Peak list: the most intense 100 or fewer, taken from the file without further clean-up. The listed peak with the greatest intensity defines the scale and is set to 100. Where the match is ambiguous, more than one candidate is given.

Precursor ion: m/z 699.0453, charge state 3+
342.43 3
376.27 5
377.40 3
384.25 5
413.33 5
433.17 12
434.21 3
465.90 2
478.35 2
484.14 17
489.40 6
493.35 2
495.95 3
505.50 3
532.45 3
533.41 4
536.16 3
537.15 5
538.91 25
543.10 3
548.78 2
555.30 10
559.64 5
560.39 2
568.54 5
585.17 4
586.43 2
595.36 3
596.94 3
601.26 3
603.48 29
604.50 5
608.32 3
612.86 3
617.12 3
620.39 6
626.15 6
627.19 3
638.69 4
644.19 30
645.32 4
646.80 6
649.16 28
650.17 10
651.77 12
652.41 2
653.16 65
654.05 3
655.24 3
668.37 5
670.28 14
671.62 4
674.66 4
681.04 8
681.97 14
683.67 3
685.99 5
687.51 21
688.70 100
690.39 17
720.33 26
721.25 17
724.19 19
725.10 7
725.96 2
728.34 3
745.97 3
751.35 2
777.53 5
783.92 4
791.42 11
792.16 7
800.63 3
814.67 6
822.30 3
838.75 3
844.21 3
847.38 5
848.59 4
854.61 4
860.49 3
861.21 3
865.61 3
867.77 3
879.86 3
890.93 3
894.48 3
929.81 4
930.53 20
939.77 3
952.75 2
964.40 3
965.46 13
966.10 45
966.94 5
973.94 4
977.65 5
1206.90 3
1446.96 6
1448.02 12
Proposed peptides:
1) [+229.1629]-TPELPPLVEVAAPDEAAF (90%)
Modifications: a TMT 6/10/11-plex tag on the N-terminus
Elemental formula: C94[13C]4H152N19[15N]O30
Calculated mass: 2094.1088 Da
Explained intensity: 40%
From protein: Cytosolic iron-sulfur protein assembly protein CIAO1 homolog (PAPYR_1294, A0ABQ8USK4)
Cleavage: one end was not made by the enzyme
Ions assigned:
538.91  b8(2+)
603.48  b9(2+)
649.16  y6
650.17  y6 iso1
653.16  b10(2+)
670.28  b4
688.70  b11(2+)
720.33  y7
724.19  b12(2+)
791.42  y8
965.46  b17(2+)
977.65  b7

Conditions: Organism: Paratrimastix pyriformis. Conditions of this sample: material: cells; tmt channels: differential centrifugation subcellular fractions (LOPIT). Enzyme used for proteolysis: trypsin. MS instrument: Orbitrap Fusion | fragmentation: CID. MS2 resolution: low (0.5 m/z tolerance).